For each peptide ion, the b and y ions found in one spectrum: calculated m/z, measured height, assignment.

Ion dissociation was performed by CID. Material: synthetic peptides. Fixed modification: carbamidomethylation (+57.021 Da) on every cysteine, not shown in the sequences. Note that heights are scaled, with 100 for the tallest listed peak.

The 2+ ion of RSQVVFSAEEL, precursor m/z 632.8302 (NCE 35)
567.283 : 100 b(10)++
570.336 : 38 b(5)+
717.404 : 36 b(6)+
1004.516 : 31 b(9)+
695.325 : 26 y(6)+
875.473 : 22 b(8)+
548.256 : 19 y(5)+
502.762 : 16 b(9)++
804.436 : 12 b(7)+
471.267 : 10 b(4)+
794.393 : 8 y(7)+
1133.559 : 7 b(10)+
261.145 : 5 y(2)+
372.199 : 5 b(3)+
461.224 : 5 y(4)+
390.187 : 4 y(3)+
285.672 : 2 b(5)++
438.240 : 2 b(8)++
244.140 : 1 b(2)+
893.461 : 1 y(8)+

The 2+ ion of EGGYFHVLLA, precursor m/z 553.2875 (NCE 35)
508.764 : 100 b(9)++
903.436 : 31 b(8)+
203.139 : 16 y(2)+
452.222 : 7 b(8)++
699.419 : 7 y(6)+
790.352 : 4 b(7)+
1016.520 : 3 b(9)+
316.223 : 2 y(3)+
415.292 : 2 y(4)+
431.745 : 2 y(7)++
691.283 : 2 b(6)+
919.504 : 2 y(8)+
407.156 : 1 b(4)+

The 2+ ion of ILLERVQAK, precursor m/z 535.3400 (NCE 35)
843.505 : 100 y(7)+
478.798 : 68 y(8)++
422.256 : 65 y(7)++
923.567 : 43 b(8)+
852.530 : 36 b(7)+
730.421 : 31 y(6)+
227.175 : 24 b(2)+
601.378 : 24 y(5)+
724.472 : 14 b(6)+
625.403 : 12 b(5)+
218.150 : 10 y(2)+
956.589 : 10 y(8)+
445.277 : 7 y(4)+
469.302 : 6 b(4)+
426.769 : 5 b(7)++
462.287 : 5 b(8)++
340.259 : 4 b(3)+
346.208 : 4 y(3)+
365.714 : 3 y(6)++
301.193 : 2 y(5)++

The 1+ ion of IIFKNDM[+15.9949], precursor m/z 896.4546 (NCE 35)
670.286 : 100 y(5)+
731.409 : 74 b(6)+
523.218 : 35 y(4)+
616.382 : 28 b(5)+
502.339 : 13 b(4)+
374.244 : 6 b(3)+
395.123 : 5 y(3)+
783.371 : 4 y(6)+